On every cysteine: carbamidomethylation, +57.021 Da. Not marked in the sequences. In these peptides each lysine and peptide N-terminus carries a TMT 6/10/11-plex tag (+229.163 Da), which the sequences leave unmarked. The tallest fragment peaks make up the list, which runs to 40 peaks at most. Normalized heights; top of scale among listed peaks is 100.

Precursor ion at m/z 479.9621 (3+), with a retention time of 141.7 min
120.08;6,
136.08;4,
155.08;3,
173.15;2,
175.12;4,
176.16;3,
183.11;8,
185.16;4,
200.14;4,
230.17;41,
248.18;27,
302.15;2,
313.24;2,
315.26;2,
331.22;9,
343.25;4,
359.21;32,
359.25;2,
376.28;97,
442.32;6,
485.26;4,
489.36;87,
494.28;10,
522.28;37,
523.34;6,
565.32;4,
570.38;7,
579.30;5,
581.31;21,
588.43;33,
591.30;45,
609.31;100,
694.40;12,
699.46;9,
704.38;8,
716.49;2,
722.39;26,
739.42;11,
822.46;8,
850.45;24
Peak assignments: 376.28 [y1], 489.36 [y2], 588.43 [y3], 716.49 [y4], 359.21 [b1], 522.28 [b2], 609.31 [b3], 722.39 [b4], 850.45 [b5], 359.25 [y1-NH3], 699.46 [y4-NH3], 591.30 [b3-H2O], 704.38 [b4-H2O], 331.22 [a1], 494.28 [a2], 581.31 [a3], 694.40 [a4], 822.46 [a5], 136.08 [imm. Y], 230.17 [cleaved tag]
Proposed peptides:
1) EYSLQVLK, probability 99%
Elemental formula: C61[13C]8H114N12[15N]2O18; Calculated mass: 1436.8645 Da; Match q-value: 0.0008; Protein's organism: Homo sapiens; Order not fixed by the main ion series: none

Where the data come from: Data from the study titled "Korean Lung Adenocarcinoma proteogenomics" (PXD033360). Sampled organism(s): Homo sapiens. Conditions of this sample: material: lung tissue; clinical group: never-smoker lung adenocarcinoma without EGFR or ALK alteration; extract: tryptic peptides, high-pH reversed-phase fraction, global proteome; fraction: 5. Cleavage enzyme: trypsin. The peptide ions were fragmented by HCD; the mass spectrometer was Q Exactive.